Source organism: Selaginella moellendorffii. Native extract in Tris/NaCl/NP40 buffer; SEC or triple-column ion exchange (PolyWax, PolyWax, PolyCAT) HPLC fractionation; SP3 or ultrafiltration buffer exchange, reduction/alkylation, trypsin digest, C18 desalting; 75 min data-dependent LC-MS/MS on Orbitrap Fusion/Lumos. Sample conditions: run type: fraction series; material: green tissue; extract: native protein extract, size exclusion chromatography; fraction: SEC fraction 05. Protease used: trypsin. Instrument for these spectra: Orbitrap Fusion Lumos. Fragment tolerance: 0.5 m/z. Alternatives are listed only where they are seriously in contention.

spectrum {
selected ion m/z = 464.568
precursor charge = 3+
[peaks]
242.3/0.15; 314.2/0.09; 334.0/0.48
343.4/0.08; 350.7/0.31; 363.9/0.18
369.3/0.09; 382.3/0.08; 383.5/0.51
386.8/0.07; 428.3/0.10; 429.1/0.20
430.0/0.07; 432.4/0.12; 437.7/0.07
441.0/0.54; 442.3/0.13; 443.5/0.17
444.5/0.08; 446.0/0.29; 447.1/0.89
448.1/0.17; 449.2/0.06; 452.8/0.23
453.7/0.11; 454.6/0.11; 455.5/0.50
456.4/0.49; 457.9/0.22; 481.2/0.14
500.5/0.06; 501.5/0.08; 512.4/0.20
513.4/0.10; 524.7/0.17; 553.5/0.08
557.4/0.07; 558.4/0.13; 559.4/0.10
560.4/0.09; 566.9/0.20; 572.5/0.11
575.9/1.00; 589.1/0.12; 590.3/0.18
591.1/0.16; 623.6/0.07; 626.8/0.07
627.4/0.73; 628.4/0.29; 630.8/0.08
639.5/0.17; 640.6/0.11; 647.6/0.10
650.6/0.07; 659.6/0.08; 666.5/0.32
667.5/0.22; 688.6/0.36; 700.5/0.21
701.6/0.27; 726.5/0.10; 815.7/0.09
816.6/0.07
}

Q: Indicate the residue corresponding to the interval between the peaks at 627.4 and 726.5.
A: gap=99.1; residue=valine (V); residue mass=99.1

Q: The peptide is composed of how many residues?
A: The peptide has 12 residues.

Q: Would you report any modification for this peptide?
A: Yes, the peptide bears oxidation on M11.

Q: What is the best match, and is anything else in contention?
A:
- IKPDPDVDAFM[Oxidation]K | 0.99

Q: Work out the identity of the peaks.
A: 512.4 (y4); 627.4 (y5); 726.5 (y6); 363.9 (y6++); 575.9 (y10++); 242.3 (b2); 666.5 (b6); 334.0 (b6++); 383.5 (b7++); 441.0 (b8++); 623.6 (b11++); 628.4 (y5 isotope)

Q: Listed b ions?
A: b2, b6, b7, b8 and b11.